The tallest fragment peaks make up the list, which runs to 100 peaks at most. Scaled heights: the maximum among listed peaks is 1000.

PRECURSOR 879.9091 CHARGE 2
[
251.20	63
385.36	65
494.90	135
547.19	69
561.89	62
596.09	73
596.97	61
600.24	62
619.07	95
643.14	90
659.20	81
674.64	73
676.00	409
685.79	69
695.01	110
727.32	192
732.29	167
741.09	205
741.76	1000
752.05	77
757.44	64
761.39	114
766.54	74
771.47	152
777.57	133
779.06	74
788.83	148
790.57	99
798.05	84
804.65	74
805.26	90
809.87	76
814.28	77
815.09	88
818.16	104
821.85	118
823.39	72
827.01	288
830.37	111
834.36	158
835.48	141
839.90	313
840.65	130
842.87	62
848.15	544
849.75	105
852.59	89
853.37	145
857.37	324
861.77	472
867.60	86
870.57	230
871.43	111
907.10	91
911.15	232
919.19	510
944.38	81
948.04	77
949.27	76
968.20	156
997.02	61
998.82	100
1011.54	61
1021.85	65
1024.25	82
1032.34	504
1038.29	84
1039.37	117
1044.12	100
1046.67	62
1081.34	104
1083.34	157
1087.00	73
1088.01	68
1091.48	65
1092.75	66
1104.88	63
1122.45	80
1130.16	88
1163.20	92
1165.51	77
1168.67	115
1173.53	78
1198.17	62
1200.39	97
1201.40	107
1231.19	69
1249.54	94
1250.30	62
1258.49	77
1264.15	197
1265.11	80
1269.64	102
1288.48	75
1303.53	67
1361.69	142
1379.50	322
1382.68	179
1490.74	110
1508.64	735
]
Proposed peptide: HIEDTMIAGDWISDR
Probability: 0.99
Chemical formula: C75H115N21O26S
Explained intensity: 34%
Bond coverage: 9 of 14
Order not fixed by the main ion series: H1-I2, W11-R15
Marked peaks: y(5) at 676.00, y(7) at 848.15, y(8) at 919.19, y(9) at 1032.34, y(10) at 1163.20, y(11) at 1264.15, y(12) at 1379.50, y(13) at 1508.64, b(4) at 494.90, b(5) at 596.09, b(6) at 727.32, b(7) at 839.90, b(8) at 911.15, b(9) at 968.20, b(10) at 1083.34, precursor-H2O++ at 870.57, y(11) 13C at 1265.11

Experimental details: The sample was digested using trypsin. Acquired on Orbitrap Fusion Lumos with CID. Fragments were measured at unit resolution, so match them within 0.5 m/z.